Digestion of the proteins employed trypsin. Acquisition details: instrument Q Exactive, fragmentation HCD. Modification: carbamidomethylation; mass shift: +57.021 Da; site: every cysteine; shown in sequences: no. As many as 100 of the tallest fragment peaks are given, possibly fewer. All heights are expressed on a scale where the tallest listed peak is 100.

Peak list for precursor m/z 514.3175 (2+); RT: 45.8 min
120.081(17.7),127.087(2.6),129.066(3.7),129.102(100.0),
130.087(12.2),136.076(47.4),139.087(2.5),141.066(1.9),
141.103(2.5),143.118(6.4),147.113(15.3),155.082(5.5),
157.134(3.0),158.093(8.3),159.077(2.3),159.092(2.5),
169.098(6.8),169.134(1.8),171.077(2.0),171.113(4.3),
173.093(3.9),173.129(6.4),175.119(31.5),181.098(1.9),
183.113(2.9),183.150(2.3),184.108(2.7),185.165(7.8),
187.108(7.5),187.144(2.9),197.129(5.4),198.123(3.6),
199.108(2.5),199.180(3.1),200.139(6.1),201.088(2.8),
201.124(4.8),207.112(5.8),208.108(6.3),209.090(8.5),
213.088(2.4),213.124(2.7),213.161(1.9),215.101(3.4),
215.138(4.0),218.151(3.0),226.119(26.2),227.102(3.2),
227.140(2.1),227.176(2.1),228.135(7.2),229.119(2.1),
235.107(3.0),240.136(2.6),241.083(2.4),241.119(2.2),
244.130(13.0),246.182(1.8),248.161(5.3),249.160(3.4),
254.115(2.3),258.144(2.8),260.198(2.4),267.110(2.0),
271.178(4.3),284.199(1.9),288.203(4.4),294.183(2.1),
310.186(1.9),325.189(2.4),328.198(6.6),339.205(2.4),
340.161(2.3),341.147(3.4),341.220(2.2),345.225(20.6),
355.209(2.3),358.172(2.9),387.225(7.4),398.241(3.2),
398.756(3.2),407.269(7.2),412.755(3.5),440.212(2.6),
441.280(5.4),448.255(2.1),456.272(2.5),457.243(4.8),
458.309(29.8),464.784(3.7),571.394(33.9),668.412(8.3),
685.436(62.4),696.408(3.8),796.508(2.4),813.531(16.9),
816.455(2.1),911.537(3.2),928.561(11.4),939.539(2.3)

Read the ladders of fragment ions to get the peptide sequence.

The uncharged mass of the precursor at m/z 514.3175 (2+) is 1026.620 Da.

y ladder (C-terminus first), start = water + proton (19.018):
y1 175.119: +156.101 = R
y2 288.203: +113.084 = L/I
y3 345.225: +57.022 = G
y4 458.309: +113.084 = L/I
y5 571.394: +113.085 = L/I
y6 685.436: +114.042 = N
y7 813.531: +128.095 = K
y8 928.561: +115.030 = D
Delta mass, final y ion to intact peptide (MH+): 99.07 = V

The b ions, taken from the N-terminus, build up from a proton (1.007):
b2 215.101: +214.094 = a gap (could be D + V, in either order)
b4 457.243: +242.142 = a gap (could be E + L/I, or K + N, in either order)

Peptide matched to the spectrum: VDKNLLGIR, computed mass 1026.619 Da. The ladders do not distinguish L from I.

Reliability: very high, 99%
Peaks accounted for: y1 at 175.12, y2 at 288.20, y3 at 345.23, y4 at 458.31, y5 at 571.39, y6 at 685.44, y7 at 813.53, y7++ at 407.27, y8 at 928.56, y8++ at 464.78, b2 at 215.10, b4 at 457.24, y1-NH3 at 158.09, y2-NH3 at 271.18, y3-NH3 at 328.20, y4-NH3 at 441.28, y6-NH3 at 668.41, y7-NH3 at 796.51, y7-NH3++ at 398.76, y8-NH3 at 911.54, y8-NH3++ at 456.27, b3-H2O at 325.19, b4-NH3 at 440.21, a2 at 187.11, internal LLG at 284.20, internal NLL at 341.22, internal DKN at 358.17, internal NLLG at 398.24